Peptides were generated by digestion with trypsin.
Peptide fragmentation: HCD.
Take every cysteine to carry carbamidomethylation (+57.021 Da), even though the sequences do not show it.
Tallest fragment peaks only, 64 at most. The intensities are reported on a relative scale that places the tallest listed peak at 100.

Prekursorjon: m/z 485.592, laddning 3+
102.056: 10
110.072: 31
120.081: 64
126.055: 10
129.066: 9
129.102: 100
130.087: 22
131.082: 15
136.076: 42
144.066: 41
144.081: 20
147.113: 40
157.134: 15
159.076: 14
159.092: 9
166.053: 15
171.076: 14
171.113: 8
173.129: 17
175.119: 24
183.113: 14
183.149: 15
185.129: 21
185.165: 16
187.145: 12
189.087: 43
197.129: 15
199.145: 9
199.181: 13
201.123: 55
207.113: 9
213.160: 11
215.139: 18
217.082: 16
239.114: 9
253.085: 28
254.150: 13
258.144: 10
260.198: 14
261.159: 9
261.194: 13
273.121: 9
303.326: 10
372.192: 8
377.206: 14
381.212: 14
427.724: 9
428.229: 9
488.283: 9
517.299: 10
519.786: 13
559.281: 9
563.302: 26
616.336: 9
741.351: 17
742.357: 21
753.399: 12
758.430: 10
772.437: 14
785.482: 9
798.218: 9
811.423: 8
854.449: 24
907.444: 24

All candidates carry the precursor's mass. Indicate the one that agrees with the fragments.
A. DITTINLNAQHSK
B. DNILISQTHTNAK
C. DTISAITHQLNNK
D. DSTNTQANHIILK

The peptide is DTISAITHQLNNK (C).

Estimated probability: 99%
Assignments: 129.102 y1-H2O; 189.087 a2; 147.113 y1; 110.072 Imm-H; 563.302 y10++; 854.449 y7; 130.087 y1-NH3; 217.082 b2; 131.082 y2++; 377.206 y6++; 519.786 y9++; 753.399 y6; 428.229 y7++ isotope; 616.336 y5; 261.159 y2; 427.724 y7++; 488.283 y4